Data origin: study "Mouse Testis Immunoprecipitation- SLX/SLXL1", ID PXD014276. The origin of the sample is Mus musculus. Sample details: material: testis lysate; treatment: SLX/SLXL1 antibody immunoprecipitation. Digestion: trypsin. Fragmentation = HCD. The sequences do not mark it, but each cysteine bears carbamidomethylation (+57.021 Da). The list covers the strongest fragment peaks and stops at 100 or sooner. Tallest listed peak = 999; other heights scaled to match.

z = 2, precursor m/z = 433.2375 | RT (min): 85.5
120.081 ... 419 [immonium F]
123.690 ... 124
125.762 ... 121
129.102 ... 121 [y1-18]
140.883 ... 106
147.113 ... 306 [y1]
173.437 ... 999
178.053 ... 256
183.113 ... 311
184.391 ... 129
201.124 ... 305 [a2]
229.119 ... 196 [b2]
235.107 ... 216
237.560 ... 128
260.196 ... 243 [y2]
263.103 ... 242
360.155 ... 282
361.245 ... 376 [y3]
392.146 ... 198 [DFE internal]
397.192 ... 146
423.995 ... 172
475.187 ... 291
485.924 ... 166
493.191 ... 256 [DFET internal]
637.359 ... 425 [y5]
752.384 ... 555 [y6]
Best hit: LDFETLK
Conf.: confident
PTMs: none
Formula: C40H64N8O13
Share of listed intensity explained: 48%
Cleavages seen: 5 of 6
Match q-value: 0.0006
Precursor neutral mass: 864.460 Da